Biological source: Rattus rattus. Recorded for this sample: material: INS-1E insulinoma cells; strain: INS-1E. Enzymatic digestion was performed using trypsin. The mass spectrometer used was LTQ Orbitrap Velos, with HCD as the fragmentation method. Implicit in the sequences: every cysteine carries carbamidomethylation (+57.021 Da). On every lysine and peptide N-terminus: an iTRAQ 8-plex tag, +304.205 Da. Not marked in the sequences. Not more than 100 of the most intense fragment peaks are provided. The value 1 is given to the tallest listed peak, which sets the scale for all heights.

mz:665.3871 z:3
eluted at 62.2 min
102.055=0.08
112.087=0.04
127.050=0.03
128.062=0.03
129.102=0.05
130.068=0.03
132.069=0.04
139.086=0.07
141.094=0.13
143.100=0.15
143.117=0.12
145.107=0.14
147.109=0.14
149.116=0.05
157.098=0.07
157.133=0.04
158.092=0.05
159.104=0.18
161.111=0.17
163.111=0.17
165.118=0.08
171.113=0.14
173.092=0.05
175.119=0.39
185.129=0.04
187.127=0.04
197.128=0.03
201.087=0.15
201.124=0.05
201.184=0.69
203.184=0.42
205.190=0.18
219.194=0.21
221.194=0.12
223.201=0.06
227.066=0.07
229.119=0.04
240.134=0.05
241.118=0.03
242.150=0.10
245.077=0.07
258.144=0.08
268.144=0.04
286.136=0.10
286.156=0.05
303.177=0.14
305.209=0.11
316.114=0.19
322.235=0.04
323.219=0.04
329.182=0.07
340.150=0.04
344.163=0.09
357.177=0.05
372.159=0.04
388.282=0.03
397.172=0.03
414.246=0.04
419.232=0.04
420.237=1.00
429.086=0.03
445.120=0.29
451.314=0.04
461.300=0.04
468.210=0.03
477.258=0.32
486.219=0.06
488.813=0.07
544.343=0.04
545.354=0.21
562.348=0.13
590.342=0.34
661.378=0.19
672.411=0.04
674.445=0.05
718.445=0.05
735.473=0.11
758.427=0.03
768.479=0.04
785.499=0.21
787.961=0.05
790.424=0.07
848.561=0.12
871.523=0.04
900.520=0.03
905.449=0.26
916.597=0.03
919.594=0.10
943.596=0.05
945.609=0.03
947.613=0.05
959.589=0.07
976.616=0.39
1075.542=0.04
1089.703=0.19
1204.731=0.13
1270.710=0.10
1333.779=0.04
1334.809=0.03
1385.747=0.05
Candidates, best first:
1. DGLAEDLGALKQR: very strong, 99%
PTMs: only the fixed ones
Elemental formula: C72[13C]14H148N24[15N]2O27
Theoretical neutral mass: 1993.1418 Da
Explained intensity: 46%
Cleavages seen: 12 of 12
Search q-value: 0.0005
Marked peaks: 102.06 is E immonium, 112.09 is R-NH3 immonium, 158.09 is y1-NH3, 175.12 is y1, 242.15 is internal GLA, 286.14 is internal DLG, 303.18 is y2, 305.21 is intact tag, 316.11 is internal AED, 357.18 is internal DLGA, 420.24 is b1, 477.26 is b2, 488.81 is y6++, 545.35 is y7++, 562.35 is a3, 590.34 is b3, 661.38 is b4, 674.45 is internal LKQ, 718.45 is y3-NH3, 735.47 is y3, 787.96 is y12++, 790.42 is b5, 848.56 is y4, 905.45 is b6, 919.59 is y5, 959.59 is y6-NH3, 976.62 is y6, 1075.54 is b8, 1089.70 is y7, 1204.73 is y8, 1333.78 is y9